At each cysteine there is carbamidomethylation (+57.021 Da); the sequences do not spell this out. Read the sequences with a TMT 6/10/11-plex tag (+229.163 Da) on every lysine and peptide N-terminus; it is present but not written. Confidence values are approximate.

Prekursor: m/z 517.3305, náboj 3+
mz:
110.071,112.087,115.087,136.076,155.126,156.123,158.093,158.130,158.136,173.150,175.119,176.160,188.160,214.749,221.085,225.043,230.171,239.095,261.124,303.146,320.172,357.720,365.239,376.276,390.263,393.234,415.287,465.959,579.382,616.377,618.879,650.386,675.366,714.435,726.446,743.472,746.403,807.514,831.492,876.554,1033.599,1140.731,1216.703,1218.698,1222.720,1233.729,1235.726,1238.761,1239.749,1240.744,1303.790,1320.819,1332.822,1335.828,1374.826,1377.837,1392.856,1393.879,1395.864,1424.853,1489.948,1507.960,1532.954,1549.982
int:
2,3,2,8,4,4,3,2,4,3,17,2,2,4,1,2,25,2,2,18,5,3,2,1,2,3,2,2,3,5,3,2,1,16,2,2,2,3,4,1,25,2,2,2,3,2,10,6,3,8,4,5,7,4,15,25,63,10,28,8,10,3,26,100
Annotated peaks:
  175.119 y1
  743.472 y4
  579.382 y6++
  393.234 b1
  807.514 b3
  158.093 y1-NH3
  726.446 y4-NH3
  1140.731 y6-NH3
  365.239 a1
  1549.982 p
  112.087 immonium R-NH3
  136.076 immonium Y
  230.171 tag ion
Likeliest peptide: YGKPNKR, 0.90
Formula: C62[13C]12H123N16[15N]3O16 | Bonds covered: 3 of 6 | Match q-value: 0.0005 | Observed mass: 1548.970 Da | Order taken from the database: G2-K3, P4-K6

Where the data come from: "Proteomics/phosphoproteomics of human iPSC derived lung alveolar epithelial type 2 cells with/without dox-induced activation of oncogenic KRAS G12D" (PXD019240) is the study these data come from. Organism(s): Homo sapiens. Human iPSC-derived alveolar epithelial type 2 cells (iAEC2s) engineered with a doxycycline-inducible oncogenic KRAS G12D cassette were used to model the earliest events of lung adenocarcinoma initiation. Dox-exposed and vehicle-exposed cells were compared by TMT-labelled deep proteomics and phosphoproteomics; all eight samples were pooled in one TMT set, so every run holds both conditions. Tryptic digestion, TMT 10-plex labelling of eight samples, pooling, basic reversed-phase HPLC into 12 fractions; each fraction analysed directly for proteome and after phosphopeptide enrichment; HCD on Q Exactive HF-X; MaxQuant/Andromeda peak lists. Experimental condition: strain: iPSC line with NKX2-1 GFP and SFTPC tdTomato reporters; material: iPSC-derived alveolar epithelial type 2 cells; genotype: doxycycline-inducible KRAS G12D in AAVS1; extract: whole proteome; tmt mix: doxycycline vs vehicle. Digestion was done with trypsin. Spectra from Q Exactive HF-X. Processing: isotope clusters collapsed and converted to charge 1; other peaks left as measured.